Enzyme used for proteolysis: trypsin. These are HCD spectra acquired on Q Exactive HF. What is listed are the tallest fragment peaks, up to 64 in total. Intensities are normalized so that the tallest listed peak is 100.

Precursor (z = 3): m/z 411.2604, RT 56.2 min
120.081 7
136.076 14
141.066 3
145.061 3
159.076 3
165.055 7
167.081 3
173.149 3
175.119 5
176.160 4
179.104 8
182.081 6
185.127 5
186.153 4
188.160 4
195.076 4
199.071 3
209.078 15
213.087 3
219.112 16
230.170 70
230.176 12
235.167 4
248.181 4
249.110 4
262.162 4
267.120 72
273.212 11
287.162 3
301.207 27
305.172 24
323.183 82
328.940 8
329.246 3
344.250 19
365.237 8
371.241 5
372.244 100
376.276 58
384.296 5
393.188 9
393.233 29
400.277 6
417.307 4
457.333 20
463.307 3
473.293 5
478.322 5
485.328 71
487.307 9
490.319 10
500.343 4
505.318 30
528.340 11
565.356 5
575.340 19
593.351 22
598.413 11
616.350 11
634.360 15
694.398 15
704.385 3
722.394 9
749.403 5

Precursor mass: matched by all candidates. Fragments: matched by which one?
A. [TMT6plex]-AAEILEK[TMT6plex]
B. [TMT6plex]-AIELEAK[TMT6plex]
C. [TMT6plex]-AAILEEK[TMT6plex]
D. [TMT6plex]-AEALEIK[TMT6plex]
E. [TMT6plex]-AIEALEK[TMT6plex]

The answer is C. In terms of matched b and y ions, the counts are 4 for A, 2 for B, 7 for C, 2 for D and 3 for E.

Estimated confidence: very high, 99%
Marked peaks: 376.276: y1+; 505.318: y2+; 634.360: y3+; 301.207: b1+; 372.244: b2+; 485.328: b3+; 598.413: b4+; 487.307: y2-H2O+; 616.350: y3-H2O+; 273.212: a1+; 344.250: a2+; 457.333: a3+; 230.170: cleaved tag